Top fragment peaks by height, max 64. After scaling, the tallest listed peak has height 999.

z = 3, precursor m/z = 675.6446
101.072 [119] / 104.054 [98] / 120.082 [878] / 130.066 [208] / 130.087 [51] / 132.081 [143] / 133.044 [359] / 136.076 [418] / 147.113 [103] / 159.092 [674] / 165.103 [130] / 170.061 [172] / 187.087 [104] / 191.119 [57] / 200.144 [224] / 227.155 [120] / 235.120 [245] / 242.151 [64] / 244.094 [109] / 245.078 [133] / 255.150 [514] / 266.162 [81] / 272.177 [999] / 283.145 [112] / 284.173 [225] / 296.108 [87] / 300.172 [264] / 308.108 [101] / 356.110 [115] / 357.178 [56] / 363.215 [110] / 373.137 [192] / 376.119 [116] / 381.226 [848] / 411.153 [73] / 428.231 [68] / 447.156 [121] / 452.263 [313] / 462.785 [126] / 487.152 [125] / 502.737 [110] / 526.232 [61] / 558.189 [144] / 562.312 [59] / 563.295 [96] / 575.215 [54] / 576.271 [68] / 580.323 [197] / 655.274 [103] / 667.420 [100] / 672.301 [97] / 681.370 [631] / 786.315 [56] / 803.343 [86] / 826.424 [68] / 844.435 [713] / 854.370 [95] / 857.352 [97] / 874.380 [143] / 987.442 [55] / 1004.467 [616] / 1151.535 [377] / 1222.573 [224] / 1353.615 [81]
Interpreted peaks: 272.177 [a2]; 120.082 [Imm-F]; 381.226 [y3]; 844.435 [y7]; 159.092 [Imm-W]; 681.370 [y6]; 1004.467 [y8]; 136.076 [Imm-Y]; 1151.535 [y9]; 133.044 [Imm-C(cam)]; 452.263 [y4]; 300.172 [b2]; 235.120 [internal PH]; 284.173 [y2]; 1222.573 [y10]; 580.323 [y5]; 373.137 [internal QDE]; 874.380 [b7]; 245.078 [internal DE]; 447.156 [internal DEMA]; 101.072 [Imm-Q]; 376.119 [internal DEM]; 502.737 [y8 2+]; 363.215 [y3-H2O]; 244.094 [internal QD]; 147.113 [y1]; 655.274 [b5-NH3]; 308.108 [internal FC(+57.02)]; 104.054 [Imm-M]; 857.352 [b7-NH3]; 672.301 [b5]; 563.295 [y5-NH3]; 854.370 [y14-H2O 2+]; 803.343 [b6]; 1353.615 [y11]; 266.162 [y2-H2O]; 826.424 [y7-H2O]; 576.271 [y9 2+]; 428.231 [b3]; 242.151 [internal LQ]; 526.232 [b4-NH3]; 191.119 [y3 2+]; 786.315 [b6-NH3]; 357.178 [internal LQD]; 987.442 [y8-NH3]; 130.087 [y1-NH3]
Top hit: WLQDEMAFC(+57.02)YTQAPHK
Estimated confidence: 99%
Monoisotopic mass: 2023.8921 Da | Error: +9.8 ppm | Share of listed intensity explained: 81% | Bonds covered: 13 of 15 | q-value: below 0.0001 | Protein: Protein-arginine deiminase (PADI6, A0AAA9TGP5) | Organism: Bos taurus | Observed mass: 2023.912 Da | Order not fixed by the main ion series: W1-L2, D4-E5

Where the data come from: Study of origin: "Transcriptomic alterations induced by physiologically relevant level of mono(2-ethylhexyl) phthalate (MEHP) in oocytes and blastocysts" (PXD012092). Sample source (organism): Bos taurus. The study tests whether a physiologically relevant residual level of MEHP (20 nM) during in vitro maturation of bovine oocytes alters the oocytes and the blastocysts derived from them. The oocytes were matured with or without MEHP for 22 h, and a feasibility proteomic comparison was made on pools of 200 mature oocytes per group (control and MEHP). The sample: material: in vitro matured oocytes (pool of 200). Enzymatic digestion was performed using trypsin. Instrument | Q Exactive.